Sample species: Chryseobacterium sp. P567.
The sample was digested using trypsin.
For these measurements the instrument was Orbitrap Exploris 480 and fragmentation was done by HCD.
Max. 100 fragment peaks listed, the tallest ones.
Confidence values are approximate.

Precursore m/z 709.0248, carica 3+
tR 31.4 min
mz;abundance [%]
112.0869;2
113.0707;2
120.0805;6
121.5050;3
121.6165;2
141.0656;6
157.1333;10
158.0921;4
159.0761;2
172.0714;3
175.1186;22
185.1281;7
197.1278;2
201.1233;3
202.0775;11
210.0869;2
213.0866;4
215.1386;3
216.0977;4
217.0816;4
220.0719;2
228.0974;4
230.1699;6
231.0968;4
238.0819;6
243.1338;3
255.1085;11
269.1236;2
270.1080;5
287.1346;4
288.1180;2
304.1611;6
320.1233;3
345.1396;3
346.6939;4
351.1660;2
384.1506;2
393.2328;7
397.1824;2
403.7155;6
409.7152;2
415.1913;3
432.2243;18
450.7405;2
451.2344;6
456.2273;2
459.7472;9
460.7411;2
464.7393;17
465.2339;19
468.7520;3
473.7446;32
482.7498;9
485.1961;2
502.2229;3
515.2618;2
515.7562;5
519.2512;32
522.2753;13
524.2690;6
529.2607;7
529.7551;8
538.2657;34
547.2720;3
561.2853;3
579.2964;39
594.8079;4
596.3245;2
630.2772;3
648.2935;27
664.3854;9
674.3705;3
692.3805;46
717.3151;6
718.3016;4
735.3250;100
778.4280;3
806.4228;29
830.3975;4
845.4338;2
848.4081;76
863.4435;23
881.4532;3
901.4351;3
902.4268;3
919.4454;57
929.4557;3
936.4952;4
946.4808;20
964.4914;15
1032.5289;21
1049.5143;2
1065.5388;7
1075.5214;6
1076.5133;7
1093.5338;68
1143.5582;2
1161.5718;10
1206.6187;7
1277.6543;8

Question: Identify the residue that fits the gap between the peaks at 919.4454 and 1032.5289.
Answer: The observed gap, 113.0835, agrees with the residue mass of leucine or isoleucine (L/I), 113.0841.

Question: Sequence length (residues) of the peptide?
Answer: The peptide has 17 residues.

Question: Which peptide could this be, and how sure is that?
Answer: [TMT6plex]-YEGLNGTELAISESQER - firm, 99%

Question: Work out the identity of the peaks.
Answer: 112.0869 immonium R-NH3 | 141.0656 internal-GT-H2O | 157.1333 internal-LA-CO | 158.0921 y1-NH3 | 159.0761 internal-GT | 172.0714 internal-NG | 175.1186 y1 | 185.1281 internal-LA | 201.1233 internal-IS | 213.0866 internal-TE-H2O | 215.1386 internal-EL-CO | 216.0977 internal-SQ | 217.0816 internal-SE | 230.1699 intact tag | 231.0968 internal-TE | 243.1338 internal-EL | 270.1080 internal-GTE-H2O | 287.1346 y2-NH3 | 288.1180 internal-GTE | 304.1611 y2 | 345.1396 internal-ESQ | 393.2328 b1 | 415.1913 y3-NH3 | 502.2229 y4-NH3 | 519.2512 y4 | 522.2753 b2 | 561.2853 b3-H2O | 579.2964 b3 | 630.2772 y5-H2O | 648.2935 y5 | 664.3854 a4 | 674.3705 b4-H2O | 692.3805 b4 | 717.3151 y6-H2O | 718.3016 y6-NH3 | 735.3250 y6 | 778.4280 a5 | 806.4228 b5 | 830.3975 y7-H2O | 845.4338 b6-H2O | 848.4081 y7 | 863.4435 b6 | 901.4351 y8-H2O | 902.4268 y8-NH3 | 919.4454 y8 | 936.4952 a7 | 946.4808 b7-H2O | 964.4914 b7 | 1032.5289 y9 | 1065.5388 a8 | 1075.5214 b8-H2O | 1076.5133 b8-NH3 | 1093.5338 b8 | 1143.5582 y10-H2O | 1161.5718 y10 | 1206.6187 b9 | 1277.6543 b10